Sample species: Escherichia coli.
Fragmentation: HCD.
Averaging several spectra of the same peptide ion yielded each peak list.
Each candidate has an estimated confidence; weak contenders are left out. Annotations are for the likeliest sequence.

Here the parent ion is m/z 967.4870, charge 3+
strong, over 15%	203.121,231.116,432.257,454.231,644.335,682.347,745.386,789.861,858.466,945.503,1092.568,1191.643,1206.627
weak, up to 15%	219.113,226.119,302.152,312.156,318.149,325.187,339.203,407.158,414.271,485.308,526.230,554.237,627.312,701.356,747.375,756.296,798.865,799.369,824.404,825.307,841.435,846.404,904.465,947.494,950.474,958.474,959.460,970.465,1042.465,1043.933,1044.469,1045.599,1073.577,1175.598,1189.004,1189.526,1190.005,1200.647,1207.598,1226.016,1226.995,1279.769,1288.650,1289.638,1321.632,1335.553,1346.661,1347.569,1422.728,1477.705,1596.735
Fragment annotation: 432.257 = y4, 644.335 = y6, 745.386 = y7, 858.466 = y8, 945.503 = y9, 1092.568 = y10, 1191.643 = y11, 219.113 = b2, 756.296 = b6, 1042.465 = b9, 1596.735 = b14, 798.865 = b14²⁺, 627.312 = y6-NH3, 841.435 = y8-NH3, 789.861 = b14-H2O²⁺, 846.404 = b15-H2O²⁺, 226.119 = int. PQ, 339.203 = int. PQI, 454.231 = int. PQID, 799.369 = b14²⁺ M+1
Candidate: AFDGYW(+15.99)GTKPQIDTLVFSITPDASVR
Assignment confidence: 90%
Modifications: oxidation on W6
Calculated mass: 2899.4392 Da
Matched intensity: 59%
Backbone bonds with an ion: 11 of 25
From protein: Dipeptide-binding protein (dppA, P23847)
Location: 228-253
Protein's organism: Escherichia coli